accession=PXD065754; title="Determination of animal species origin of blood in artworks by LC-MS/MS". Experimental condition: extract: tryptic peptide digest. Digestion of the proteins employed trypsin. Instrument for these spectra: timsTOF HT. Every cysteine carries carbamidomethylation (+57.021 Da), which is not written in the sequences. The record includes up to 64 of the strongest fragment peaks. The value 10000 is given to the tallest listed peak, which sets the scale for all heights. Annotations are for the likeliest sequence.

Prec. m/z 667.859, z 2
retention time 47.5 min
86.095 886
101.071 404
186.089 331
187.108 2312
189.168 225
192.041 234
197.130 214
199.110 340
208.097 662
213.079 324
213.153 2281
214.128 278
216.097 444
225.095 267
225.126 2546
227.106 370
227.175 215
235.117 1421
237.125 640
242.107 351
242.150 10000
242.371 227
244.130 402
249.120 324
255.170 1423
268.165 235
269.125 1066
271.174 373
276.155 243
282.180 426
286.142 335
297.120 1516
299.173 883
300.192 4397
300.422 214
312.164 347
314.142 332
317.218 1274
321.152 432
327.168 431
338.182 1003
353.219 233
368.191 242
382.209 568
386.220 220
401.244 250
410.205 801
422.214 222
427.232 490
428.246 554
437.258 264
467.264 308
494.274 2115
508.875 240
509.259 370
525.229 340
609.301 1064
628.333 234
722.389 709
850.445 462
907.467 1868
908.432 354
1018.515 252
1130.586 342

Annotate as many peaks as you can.
| m/z | ion |
|---|---|
| 86.10 | imm L/I |
| 101.07 | imm Q |
| 186.09 | GGA internal |
| 187.11 | b2 |
| 242.15 | GAL internal |
| 282.18 | b3-18 |
| 286.14 | LDG internal |
| 299.17 | LQG internal |
| 300.19 | b3 |
| 321.15 | y2-17 |
| 338.18 | y2 |
| 428.25 | b4 |
| 437.26 | y3 |
| 467.26 | b5-18 |
| 494.27 | y4 |
| 509.26 | y10-18^2+ |
| 609.30 | y5 |
| 722.39 | y6 |
| 850.45 | y8 |
| 907.47 | y9 |
| 1018.52 | y10-17 |
| 1130.59 | y11-18 |

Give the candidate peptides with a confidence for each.
SVLQGGALDGVYR (99%)

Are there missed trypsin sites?
None were missed.

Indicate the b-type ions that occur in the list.
b2, b3 and b4.

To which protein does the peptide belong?
Carbonic anhydrase 2 (CA2, P07630, Gallus gallus), residues 77 to 89 (shared; other genes: 3).